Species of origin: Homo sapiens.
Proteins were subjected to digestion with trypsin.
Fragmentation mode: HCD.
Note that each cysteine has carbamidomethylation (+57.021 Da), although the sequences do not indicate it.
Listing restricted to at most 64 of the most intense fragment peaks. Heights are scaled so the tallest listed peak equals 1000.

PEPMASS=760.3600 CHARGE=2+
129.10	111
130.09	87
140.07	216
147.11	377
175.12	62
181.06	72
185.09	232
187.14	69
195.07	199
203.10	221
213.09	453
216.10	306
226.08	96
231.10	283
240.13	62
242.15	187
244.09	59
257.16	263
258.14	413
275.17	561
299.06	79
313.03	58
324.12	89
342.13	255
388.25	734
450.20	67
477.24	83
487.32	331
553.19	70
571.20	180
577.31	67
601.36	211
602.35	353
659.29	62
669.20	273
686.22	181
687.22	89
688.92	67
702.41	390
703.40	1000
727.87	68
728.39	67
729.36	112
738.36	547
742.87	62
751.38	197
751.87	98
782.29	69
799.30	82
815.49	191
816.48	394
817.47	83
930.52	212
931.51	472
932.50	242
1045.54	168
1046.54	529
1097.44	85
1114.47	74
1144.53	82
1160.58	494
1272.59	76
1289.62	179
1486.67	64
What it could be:
1) ETENDDLTN[+0.9840]VIQK: 0.99
Modified residues: deamidation on N9
Theoretical neutral mass: 1518.7049 Da
Mass error: +0.3 ppm
Intensity explained: 64%
Cleavages seen: 11 of 12
Source protein: Importin-7 (IPO7, O95373)
Position in protein: 552-564
Neutral mass: 1518.705 Da
Stretches of unproven order: E1-T2
Fragment matches: 129.10 y1-H2O | 130.09 y1-NH3 | 147.11 y1 | 203.10 a2 | 213.09 b2-H2O | 216.10 internal EN-CO | 226.08 internal EN-H2O | 231.10 b2 | 242.15 internal IQ | 244.09 internal EN | 257.16 y2-H2O | 258.14 y2-NH3 | 275.17 y2 | 342.13 b3-H2O | 388.25 y3 | 487.32 y4 | 571.20 b5-H2O | 602.35 y5 | 686.22 b6-H2O | 703.40 y6 | 799.30 b7-H2O | 816.48 y7 | 931.51 y8 | 1046.54 y9 | 1160.58 y10 | 1272.59 y11-NH3 | 1289.62 y11